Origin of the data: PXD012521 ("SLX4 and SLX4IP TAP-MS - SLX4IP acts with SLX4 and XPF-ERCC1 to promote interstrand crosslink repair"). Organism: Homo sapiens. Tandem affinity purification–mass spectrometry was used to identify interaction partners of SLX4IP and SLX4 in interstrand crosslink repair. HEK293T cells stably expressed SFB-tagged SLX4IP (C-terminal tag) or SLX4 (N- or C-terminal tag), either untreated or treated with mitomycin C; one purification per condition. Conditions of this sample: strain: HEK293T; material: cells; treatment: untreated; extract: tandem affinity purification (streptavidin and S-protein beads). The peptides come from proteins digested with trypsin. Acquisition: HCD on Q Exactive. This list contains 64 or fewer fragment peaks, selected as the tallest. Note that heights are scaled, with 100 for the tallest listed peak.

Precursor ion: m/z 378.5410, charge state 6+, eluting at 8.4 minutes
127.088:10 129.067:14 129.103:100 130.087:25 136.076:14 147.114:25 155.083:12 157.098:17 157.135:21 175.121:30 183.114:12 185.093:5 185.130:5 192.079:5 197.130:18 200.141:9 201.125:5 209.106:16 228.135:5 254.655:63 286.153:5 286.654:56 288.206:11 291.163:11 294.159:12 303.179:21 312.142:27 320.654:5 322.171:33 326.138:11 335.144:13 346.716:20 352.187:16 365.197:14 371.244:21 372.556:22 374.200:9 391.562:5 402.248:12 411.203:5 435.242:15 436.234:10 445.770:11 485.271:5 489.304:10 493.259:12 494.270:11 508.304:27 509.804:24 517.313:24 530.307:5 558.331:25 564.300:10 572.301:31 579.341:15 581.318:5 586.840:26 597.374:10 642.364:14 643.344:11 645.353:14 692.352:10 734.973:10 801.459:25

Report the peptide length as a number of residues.
23 amino acid residues.

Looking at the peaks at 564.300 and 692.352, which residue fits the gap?
Gap of 128.052 observed, consistent with residue mass 128.059 for glutamine (Q).

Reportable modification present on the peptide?
Nope.

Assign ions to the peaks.
| m/z | ion |
|---|---|
| 147.114 | y1 |
| 597.374 | y6 |
| 445.770 | y8^2 |
| 509.804 | y10^2 |
| 558.331 | y11^2 |
| 372.556 | y11^3 |
| 586.840 | y12^2 |
| 391.562 | y12^3 |
| 129.067 | b2 |
| 228.135 | b3 |
| 365.197 | b4 |
| 436.234 | b5 |
| 564.300 | b6 |
| 692.352 | b7 |
| 411.203 | b8^2 |
| 129.103 | y1-18 |
| 130.087 | y1-17 |
| 201.125 | y2-17 |
| 200.141 | a3 |
| 294.159 | GVH internal |

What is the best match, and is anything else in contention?
AGVHAQQEATTGPGAHRPKGPAK - 99%

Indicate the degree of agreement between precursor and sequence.
Taking 378.5361 as the calculated m/z, the error equals +13.1 ppm.

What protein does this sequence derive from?
Structure-specific endonuclease subunit SLX4 (SLX4, Q8IY92), residues 1639 to 1661.